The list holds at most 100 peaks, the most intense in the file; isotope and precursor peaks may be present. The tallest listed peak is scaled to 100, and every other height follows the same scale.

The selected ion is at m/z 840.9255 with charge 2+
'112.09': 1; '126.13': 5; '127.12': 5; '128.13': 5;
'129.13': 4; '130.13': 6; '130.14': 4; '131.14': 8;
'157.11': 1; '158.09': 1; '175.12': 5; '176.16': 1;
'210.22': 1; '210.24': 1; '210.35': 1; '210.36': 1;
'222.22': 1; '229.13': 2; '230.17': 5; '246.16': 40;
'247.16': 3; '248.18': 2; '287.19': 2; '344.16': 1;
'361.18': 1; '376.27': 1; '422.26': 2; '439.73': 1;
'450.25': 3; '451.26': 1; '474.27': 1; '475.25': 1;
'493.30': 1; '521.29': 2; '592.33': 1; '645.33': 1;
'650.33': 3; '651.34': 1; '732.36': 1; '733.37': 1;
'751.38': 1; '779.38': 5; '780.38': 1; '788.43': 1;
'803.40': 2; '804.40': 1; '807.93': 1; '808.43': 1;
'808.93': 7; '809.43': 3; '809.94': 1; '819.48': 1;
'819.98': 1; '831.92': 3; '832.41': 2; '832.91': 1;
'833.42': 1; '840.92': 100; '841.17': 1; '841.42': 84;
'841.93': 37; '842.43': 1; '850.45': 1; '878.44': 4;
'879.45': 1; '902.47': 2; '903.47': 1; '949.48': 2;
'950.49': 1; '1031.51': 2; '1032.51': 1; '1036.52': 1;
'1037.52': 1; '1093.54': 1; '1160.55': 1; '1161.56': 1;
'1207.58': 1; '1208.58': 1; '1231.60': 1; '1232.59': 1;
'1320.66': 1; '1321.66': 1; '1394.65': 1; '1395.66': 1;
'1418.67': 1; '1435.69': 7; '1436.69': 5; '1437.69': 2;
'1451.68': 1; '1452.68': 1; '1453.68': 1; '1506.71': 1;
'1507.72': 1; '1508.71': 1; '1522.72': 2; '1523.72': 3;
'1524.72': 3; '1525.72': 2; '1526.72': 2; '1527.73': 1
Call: (tmt)-GYAEEVASGNLDAR, 99%
Elemental formula: C68[13C]4H114N19[15N]O26; Theoretical neutral mass: 1679.8318 Da; Backbone bonds with an ion: 13 of 13; Observed mass: 1679.836 Da; Stretches of unproven order: none
Identified fragments:
ion	m/z
y1+	175.12
y2+	246.16
y3+	361.18
y4+	474.27
y6+	645.33
y7+	732.36
y8+	803.40
y9+	902.47
y10+	1031.51
y11+	1160.55
y12+	1231.60
y13+	1394.65
b1+	287.19
b2+	450.25
b3+	521.29
b4+	650.33
b5+	779.38
b6+	878.44
b7+	949.48
b8+	1036.52
b9+	1093.54
b10+	1207.58
b11+	1320.66
b12+	1435.69
b13+	1506.71
y1-H2O+	157.11
y1-NH3+	158.09
y2-NH3+	229.13
y3-NH3+	344.16
b12-NH3+	1418.67
a2+	422.26
a3+	493.30
a5+	751.38
a6+	850.45
parent-H2O++	831.92
parent++	840.92
Imm-R-NH3	112.09
cleaved tag	230.17
tag reporter	126.13
tag reporter	127.12
tag reporter	128.13
tag reporter	129.13
tag reporter	130.13
tag reporter	130.14
tag reporter	131.14
y2+ isotope	247.16
b2+ isotope	451.26
b4+ isotope	651.34
y7+ isotope	733.37
b5+ isotope	780.38
y8+ isotope	804.40
parent-H2O++ isotope	832.41
parent-H2O++ 2nd isotope	832.91
parent-H2O++ 3rd isotope	833.42
parent++ isotope	841.42
parent++ 2nd isotope	841.93
parent++ 3rd isotope	842.43
b6+ isotope	879.45
y9+ isotope	903.47
b7+ isotope	950.49
y10+ isotope	1032.51
b8+ isotope	1037.52
y11+ isotope	1161.56
b10+ isotope	1208.58
y12+ isotope	1232.59
b11+ isotope	1321.66
y13+ isotope	1395.66
b12+ isotope	1436.69
b12+ 2nd isotope	1437.69
b13+ isotope	1507.72

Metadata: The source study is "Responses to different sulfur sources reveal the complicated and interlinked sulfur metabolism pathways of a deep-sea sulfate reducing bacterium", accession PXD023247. Sample origin: Oceanidesulfovibrio marinus. For digestion, trypsin was used. The measurements used Q Exactive Plus as the mass spectrometer and HCD for fragmentation.